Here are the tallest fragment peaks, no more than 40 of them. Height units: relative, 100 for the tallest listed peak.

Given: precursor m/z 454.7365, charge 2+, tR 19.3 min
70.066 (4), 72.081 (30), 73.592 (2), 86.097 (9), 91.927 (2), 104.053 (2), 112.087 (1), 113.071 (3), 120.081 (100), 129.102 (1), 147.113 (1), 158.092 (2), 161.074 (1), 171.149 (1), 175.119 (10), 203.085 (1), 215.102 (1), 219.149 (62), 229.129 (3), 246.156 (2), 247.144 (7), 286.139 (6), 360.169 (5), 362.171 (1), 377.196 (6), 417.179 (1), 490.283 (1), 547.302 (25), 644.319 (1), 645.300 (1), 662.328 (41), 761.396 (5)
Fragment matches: 175.119 = y1 | 246.156 = y2 | 377.196 = y3 | 490.283 = y4 | 547.302 = y5 | 662.328 = y6 | 761.396 = y7 | 247.144 = b2 | 362.171 = b3 | 158.092 = y1-NH3 | 360.169 = y3-NH3 | 644.319 = y6-H2O | 645.300 = b6-H2O | 219.149 = a2 | 203.085 = internal-MA | 215.102 = internal-VD | 286.139 = internal-DGI | 417.179 = internal-DGIM | 72.081 = imm. V | 86.097 = imm. L/I | 104.053 = imm. M | 112.087 = imm. R-NH3 | 120.081 = imm. F
Suggested sequence: FVDGIMAR
ID confidence: 99%
Modified residues: none
Formula: C40H65N11O11S
Monoisotopic mass: 907.4586 Da
Precursor error: -0.1 ppm
Share of listed intensity explained: 95%
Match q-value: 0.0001
Protein: Ornithine carbamoyltransferase (argF, B5Y9F2)
Taxon: Coprothermobacter proteolyticus
Stretches of unproven order: none

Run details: Sample conditions: organism: SEM1b microbial consortium (Ruminiclostridium thermocellum, Coprothermobacter proteolyticus, Methanothermobacter thermautotrophicus and others); material: cells from culture; medium: spruce cellulose medium; time: 13 h. Proteins were digested with trypsin. Precursors were fragmented using HCD; instrument: Q Exactive.